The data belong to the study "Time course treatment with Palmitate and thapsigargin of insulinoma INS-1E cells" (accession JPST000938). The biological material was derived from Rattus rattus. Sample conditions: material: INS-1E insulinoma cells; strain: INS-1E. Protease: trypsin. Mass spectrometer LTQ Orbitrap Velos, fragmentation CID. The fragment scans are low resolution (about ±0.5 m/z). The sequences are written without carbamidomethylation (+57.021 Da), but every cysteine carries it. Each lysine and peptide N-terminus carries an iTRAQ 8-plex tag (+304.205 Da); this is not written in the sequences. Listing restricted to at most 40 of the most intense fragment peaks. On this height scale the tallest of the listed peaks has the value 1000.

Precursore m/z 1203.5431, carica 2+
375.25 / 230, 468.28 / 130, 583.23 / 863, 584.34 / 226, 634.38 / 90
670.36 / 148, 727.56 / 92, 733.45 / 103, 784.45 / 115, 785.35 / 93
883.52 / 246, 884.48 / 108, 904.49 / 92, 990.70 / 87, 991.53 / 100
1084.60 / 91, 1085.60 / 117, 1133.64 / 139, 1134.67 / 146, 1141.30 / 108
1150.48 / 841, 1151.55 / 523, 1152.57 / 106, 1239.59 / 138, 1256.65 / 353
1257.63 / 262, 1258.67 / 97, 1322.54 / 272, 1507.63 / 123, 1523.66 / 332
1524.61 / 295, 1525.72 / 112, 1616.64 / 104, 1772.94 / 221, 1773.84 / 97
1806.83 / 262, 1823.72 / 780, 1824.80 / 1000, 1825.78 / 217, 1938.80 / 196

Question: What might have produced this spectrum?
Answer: YDSGGVSNGDCSLGVSGDEAR 0.99

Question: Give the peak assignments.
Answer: 1824.80 y19 isotope, 583.23 b2, 1150.48 y11, 1823.72 y19, 1151.55 y11 isotope, 1256.65 b10, 1523.66 y15, 1524.61 y15 isotope, 1322.54 y13, 1257.63 b10 isotope, 1806.83 y19-NH3, 883.52 b6, 375.25 y3, 584.34 b2 isotope, 1772.94 b15, 1938.80 y20, 670.36 b3, 1133.64 y11-NH3, 1239.59 b10-NH3, 468.28 b1, 784.45 b5, 884.48 b6 isotope, 1141.30 b9, 1616.64 b13, 733.45 y7, 1773.84 b15 isotope, 727.56 b4, 1084.60 b8, 634.38 y6, 990.70 y10

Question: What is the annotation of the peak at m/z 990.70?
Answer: That peak, m/z 990.70, is y10: the last 10 residues (SLGVSGDEAR), charge 1+.

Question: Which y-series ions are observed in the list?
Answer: y3, y6, y7, y10, y11, y13, y15, y19 and y20.

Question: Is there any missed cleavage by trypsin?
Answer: No site was missed.

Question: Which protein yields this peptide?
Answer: Phosphoinositide phospholipase C (Plcl2, F1M324, Rattus norvegicus), residues 50 to 70.